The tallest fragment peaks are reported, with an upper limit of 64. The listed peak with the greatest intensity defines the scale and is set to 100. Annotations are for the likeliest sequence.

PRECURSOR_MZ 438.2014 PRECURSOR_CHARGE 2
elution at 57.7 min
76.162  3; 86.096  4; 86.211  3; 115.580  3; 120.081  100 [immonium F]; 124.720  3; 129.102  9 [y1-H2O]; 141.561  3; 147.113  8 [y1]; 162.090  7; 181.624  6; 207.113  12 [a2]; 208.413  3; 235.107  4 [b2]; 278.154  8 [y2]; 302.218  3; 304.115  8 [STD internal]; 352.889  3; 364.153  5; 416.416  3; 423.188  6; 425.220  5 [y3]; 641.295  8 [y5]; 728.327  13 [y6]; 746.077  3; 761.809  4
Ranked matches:
1. FSTDFMK, 98%
PTMs: none; Molecular formula: C40H58N8O12S; Matched intensity: 73%; Order not shown by the fragments: T3-D4

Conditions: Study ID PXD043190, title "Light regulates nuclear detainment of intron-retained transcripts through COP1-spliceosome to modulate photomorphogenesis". Sample from Arabidopsis thaliana. Sample details: genotype: DCS1 overexpression (YFP tag); treatment: immunoprecipitation bait DCS1 (YFP tag). Proteins were digested with trypsin. Instrument = Orbitrap Fusion; fragmentation = HCD.